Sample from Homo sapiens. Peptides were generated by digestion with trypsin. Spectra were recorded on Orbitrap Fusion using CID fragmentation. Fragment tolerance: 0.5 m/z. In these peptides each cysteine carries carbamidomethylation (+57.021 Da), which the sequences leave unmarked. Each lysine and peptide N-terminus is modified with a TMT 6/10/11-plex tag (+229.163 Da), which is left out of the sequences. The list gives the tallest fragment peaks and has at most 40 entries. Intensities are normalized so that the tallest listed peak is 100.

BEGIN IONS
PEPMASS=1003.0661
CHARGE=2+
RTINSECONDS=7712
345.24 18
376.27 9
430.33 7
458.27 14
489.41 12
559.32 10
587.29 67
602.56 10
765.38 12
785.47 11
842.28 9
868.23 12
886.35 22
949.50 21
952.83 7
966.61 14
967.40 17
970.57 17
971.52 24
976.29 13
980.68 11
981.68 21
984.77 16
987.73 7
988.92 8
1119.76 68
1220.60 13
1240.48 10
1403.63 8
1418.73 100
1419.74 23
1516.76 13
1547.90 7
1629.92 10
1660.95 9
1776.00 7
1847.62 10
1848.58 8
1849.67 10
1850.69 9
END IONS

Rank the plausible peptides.
1) DLEPTTPQEYILK (99%)

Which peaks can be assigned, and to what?
345.24 is b1+, 376.27 is y1+, 430.33 is a2+, 458.27 is b2+, 489.41 is y2+, 559.32 is a3+, 587.29 is b3+, 602.56 is y3+, 765.38 is y4+, 785.47 is b5+, 886.35 is b6+, 1119.76 is y7+, 1220.60 is y8+, 1240.48 is b9+, 1403.63 is b10+, 1418.73 is y10+, 1419.74 is y10+ isotope, 1516.76 is b11+, 1547.90 is y11+, 1629.92 is b12+, 1660.95 is y12+